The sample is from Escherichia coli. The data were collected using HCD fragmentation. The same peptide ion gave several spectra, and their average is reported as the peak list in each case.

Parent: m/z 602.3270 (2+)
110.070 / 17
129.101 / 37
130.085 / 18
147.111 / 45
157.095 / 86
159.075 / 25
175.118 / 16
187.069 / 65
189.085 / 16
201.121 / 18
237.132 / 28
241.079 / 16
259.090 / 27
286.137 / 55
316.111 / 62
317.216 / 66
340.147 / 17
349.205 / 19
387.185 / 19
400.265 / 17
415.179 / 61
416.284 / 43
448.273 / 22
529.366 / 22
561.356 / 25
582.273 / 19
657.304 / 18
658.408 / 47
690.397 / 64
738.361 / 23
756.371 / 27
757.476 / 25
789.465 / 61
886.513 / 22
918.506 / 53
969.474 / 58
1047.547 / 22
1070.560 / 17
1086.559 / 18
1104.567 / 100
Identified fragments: y1+ 147.111 | y3+ 317.216 | y4+ 448.273 | y5+ 561.356 | y6+ 690.397 | y7+ 789.465 | y8+ 918.506 | y9+ 1047.547 | y10+ 1104.567 | b2+ 157.095 | b3+ 286.137 | b4+ 415.179 | b7+ 756.371 | y1-NH3+ 130.085 | y10-H2O+ 1086.559 | b7-H2O+ 738.361 | a2+ 129.101 | a4+ 387.185 | int(GE-CO) 159.075 | int(GE) 187.069 | int(V[+31.9898]G) 189.085 | int(EE-H2O) 241.079 | int(EE) 259.090 | int(GEE) 316.111
Suggested sequence: VGEEVEIV[+31.9898]GIK, probability 0.99
PTMs: dioxidation on V8
Chemical formula: C52H90N12O20
Theoretical neutral mass: 1202.6394 Da
Backbone bonds with an ion: 9 of 10
Stretches of unproven order: G9-I10